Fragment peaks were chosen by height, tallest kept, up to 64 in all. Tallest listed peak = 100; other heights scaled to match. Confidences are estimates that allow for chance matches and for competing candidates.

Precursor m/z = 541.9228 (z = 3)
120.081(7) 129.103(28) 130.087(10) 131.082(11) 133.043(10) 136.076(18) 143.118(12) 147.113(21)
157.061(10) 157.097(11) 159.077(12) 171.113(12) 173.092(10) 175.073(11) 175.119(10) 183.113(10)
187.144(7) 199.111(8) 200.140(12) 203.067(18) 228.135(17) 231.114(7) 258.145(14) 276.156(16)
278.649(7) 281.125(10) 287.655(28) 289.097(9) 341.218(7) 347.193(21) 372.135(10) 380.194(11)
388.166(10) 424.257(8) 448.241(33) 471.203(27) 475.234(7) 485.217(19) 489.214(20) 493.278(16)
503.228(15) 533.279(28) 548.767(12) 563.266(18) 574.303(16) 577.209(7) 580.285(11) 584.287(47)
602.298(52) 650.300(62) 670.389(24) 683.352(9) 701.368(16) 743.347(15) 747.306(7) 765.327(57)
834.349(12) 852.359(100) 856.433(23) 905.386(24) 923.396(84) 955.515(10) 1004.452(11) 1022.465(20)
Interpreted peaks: 129.103: a2 | 130.087: y1-17 | 131.082: internal-AS-28 | 133.043: imm C(cam) | 143.118: internal-VA-28 | 147.113: y1 | 157.097: b2 | 159.077: internal-AS | 171.113: internal-VA | 173.092: internal-TA | 175.073: internal-SD-28 | 200.140: a3 | 203.067: internal-SD | 228.135: b3 | 258.145: y2-18 | 276.156: y2 | 289.097: internal-GAC(cam) | 347.193: y3 | 388.166: b4 | 448.241: y4 | 471.203: b5-18 | 489.214: b5 | 503.228: y10-17^2 | 563.266: y5 | 574.303: a6 | 584.287: b6-18 | 602.298: b6 | 650.300: y6 | 683.352: b7-18 | 701.368: b7 | 765.327: y7 | 834.349: y8-18 | 852.359: y8 | 905.386: y9-18 | 923.396: y9 | 1004.452: y10-18 | 1022.465: y10
Peptide: VGAC(cam)TIVASDSDTAEK
Reliability: 0.99
Other candidates: none close
Elemental formula: C65H110N18O28S
Calculated monoisotopic mass: 1622.7458 Da
Precursor mass error: +0.5 ppm
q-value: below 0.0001
Protein: Aminotransferase (GPY51_00350, A0A6L9JIC2)
Protein positions: 255-270

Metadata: Material from Photorhabdus laumondii was analysed. Proteins were digested with trypsin. What were the spectra measured on? Q Exactive.